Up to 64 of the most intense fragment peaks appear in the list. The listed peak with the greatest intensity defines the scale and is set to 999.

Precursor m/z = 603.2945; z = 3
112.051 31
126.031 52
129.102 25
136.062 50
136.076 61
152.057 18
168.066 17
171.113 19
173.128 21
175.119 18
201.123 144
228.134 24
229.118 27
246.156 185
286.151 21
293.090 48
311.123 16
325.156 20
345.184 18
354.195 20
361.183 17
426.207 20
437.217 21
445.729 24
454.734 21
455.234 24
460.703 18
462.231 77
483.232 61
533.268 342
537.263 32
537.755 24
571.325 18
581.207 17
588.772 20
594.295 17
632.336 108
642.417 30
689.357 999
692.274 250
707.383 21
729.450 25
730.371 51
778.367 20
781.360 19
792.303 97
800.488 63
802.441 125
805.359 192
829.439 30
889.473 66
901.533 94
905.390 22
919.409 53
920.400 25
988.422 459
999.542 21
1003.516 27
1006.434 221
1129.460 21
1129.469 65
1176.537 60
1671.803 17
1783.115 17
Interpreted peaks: y7 689.357 | b9-H2O 988.422 | y5 533.268 | b6 692.274 | b9 1006.434 | b7 805.359 | y2 246.156 | SL internal 201.123 | y8 802.441 | y6 632.336 | y4 462.231 | y9 889.473 | b11 1176.537 | b8 919.409 | y10 1003.516 | b9-H3PO4++ isotope 455.234 | IN internal 228.134 | b9-H3PO4++ 454.734 | SL-CO internal 173.128 | b7-H3PO4++ 354.195 | b4-H3PO4 426.207 | b11++ 588.772 | LG internal 171.113 | y1 175.119 | y7++ 345.184 | y3 361.183 | b6-H3PO4 594.295 | b5++ 311.123
Call: ARS[Phospho]EPAINSLGVATDAR
Reliability: 0.98
PTMs: phosphorylation on S3; Molecular formula: C71H123N24O29P; Monoisotopic mass: 1806.8625 Da; Mass error: -0.5 ppm; Matched intensity: 74%; Cleavages seen: 12 of 16; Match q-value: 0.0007; Protein match: Uncharacterized protein (A0A913YLA3); Location: 557-573; Residues whose order the peaks leave open: A1-P5

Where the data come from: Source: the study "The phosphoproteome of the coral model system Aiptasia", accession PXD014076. organism=Exaiptasia diaphana. Conditions of this sample: material: whole anemones; extract: TiO2 phosphopeptide enrichment after high pH fractionation. Proteins were subjected to digestion with trypsin. Note that fragments of known charge are reported as if singly charged.